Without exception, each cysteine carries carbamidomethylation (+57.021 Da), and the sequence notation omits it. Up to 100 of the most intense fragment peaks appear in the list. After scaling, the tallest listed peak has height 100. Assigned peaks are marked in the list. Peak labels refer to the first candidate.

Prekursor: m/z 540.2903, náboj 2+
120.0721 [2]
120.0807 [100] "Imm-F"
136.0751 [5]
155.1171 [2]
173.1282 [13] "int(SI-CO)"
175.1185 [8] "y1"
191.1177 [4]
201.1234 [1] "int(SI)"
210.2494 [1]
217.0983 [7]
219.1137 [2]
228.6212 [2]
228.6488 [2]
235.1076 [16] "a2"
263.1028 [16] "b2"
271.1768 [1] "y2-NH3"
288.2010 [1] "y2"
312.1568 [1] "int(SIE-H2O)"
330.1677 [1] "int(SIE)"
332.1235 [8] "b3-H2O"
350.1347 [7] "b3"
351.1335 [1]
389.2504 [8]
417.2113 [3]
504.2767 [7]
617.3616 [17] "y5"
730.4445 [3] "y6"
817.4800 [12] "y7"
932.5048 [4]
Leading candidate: DFSIESLLR
Match confidence: 0.99
Could also be: none found
Molecular formula: C48H78N12O16
Precursor error: +0.2 ppm
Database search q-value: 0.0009
Order not shown by the fragments: D1-F2, E5-L7

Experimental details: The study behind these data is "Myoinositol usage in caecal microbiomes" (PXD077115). The biological source of the sample is Gallus gallus. Cleaved with trypsin. The spectra come from Q Exactive HF, and fragmentation was by HCD.